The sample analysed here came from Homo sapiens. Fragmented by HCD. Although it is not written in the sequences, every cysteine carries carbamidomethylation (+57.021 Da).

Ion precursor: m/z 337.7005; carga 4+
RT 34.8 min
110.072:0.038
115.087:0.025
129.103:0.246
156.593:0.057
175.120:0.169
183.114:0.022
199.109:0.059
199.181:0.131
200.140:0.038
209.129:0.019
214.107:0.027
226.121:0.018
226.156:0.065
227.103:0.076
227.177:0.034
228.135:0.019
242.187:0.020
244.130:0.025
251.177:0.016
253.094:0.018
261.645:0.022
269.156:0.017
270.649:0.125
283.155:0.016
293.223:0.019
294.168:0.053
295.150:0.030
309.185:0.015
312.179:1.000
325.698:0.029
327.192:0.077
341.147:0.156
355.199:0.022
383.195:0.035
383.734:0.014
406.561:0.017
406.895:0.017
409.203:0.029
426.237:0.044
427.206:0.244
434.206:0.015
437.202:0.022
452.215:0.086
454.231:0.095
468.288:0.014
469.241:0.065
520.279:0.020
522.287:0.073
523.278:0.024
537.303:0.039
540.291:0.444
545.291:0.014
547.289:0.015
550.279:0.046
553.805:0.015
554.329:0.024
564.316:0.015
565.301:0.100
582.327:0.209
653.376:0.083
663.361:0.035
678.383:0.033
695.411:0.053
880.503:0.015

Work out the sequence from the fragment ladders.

The precursor at m/z 337.7005 with charge 4+ has a neutral mass of 1346.773 Da.

y ladder, read from the C-terminal end, beginning with water plus a proton (19.018):
y1 175.120: +156.102 = R
y2 312.179: +137.059 = H
y3 427.206: +115.027 = D
y4 540.291: +113.085 = L/I
y5 653.376: +113.085 = L/I
y7 880.503: +227.127 = a mass that would fit A + R, or L/I + N, or Q + V
How far from the last y ion to MH+? 467.28 = a gap that this step does not resolve

b fragments, read from the N-terminus, starting with one proton (1.007):
b2 242.187: +241.180 = a mass that would fit K + L/I
b4 468.288: +226.101 = a mass that would fit E + P
b5 582.327: +114.039 = N
b6 695.411: +113.084 = L/I

Partial sequence: [241.180][226.101]NLLLDHR. L = Leu or Ile.

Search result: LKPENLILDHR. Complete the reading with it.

241.180: LK, 241.179 by calculation
226.101: PE, 226.095 by calculation
The whole peptide comes to 1346.767 Da, against 1346.773 measured.

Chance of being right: 98%
Labelled peaks: 312.179 -> y2+ | 540.291 -> y4+ | 427.206 -> y3+ | 582.327 -> b5+ | 175.120 -> y1+ | 341.147 -> internal PEN | 199.181 -> internal LI-CO | 270.649 -> y4++ | 565.301 -> b5-NH3+ | 454.231 -> internal PENL | 653.376 -> y5+ | 327.192 -> y5++ | 227.103 -> internal PE | 226.156 -> internal KP | 469.241 -> internal KPEN | 199.109 -> internal PE-CO | 156.593 -> y2++ | 695.411 -> b6+ | 294.168 -> y2-H2O+ | 200.140 -> internal NL-CO | 110.072 -> imm. H | 227.177 -> internal LI | 678.383 -> b6-NH3+ | 295.150 -> y2-NH3+ | 214.107 -> y3++ | 554.329 -> a5+ | 261.645 -> y4-H2O++ | 355.199 -> internal KPE | 242.187 -> b2+ | 228.135 -> internal NL | 253.094 -> internal DH | 283.155 -> b5-NH3++ | 564.316 -> b5-H2O+ | 553.805 -> y9++ | 880.503 -> y7+ | 468.288 -> b4+ | 383.734 -> y6++ | 545.291 -> y9-NH3++